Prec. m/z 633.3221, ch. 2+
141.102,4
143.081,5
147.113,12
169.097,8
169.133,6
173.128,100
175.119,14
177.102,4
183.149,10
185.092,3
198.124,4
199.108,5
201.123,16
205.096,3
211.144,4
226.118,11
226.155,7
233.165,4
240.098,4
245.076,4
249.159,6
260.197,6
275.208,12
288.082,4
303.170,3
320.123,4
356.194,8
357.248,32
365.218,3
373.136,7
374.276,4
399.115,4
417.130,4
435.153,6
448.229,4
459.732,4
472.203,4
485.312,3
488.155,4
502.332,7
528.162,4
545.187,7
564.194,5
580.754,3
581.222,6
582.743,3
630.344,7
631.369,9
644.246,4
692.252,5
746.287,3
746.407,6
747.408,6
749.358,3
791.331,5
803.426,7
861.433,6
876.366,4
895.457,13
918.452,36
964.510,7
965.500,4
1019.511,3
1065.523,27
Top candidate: SIFGDDEQVKK
Confidence in the match: secure
Modified residues: none; Elemental formula: C55H88N14O20; Monoisotopic mass: 1264.6299 Da; Precursor error: -0.2 ppm; Bonds covered: 9 of 10; Protein: Aminopeptidase (MMYC01_201659, A0A175WFB6); Neutral mass: 1264.630 Da; Residues whose order the peaks leave open: S1-I2
Ion assignments: 173.13 a2, 918.45 y8, 357.25 y3-NH3, 1065.52 y9, 201.12 b2, 147.11 y1, 275.21 y2, 631.37 y5, 502.33 y4, 373.14 int DEQ, 861.43 y7, 435.15 int FGDD, 746.41 y6, 177.10 int FG-CO, 374.28 y3, 288.08 int GDD, 320.12 int FGD, 245.08 int DE, 459.73 y8²⁺, 472.20 int DEQV, 485.31 y4-NH3, 205.10 int FG

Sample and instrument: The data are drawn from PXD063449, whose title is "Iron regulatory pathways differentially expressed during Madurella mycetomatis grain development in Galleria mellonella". Organism: Madurella mycetomatis. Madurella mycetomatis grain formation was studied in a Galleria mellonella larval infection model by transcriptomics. Sample conditions: strain: MM55; material: mycelia; treatment: iron limitation; time: 7 days; medium: iron-deplete yeast nitrogen base with glucose and glutamine, pH 6.5; extract: SDS lysate, FASP tryptic digest. The digestion used trypsin. The mass spectrometer used was Q Exactive, with HCD as the fragmentation method.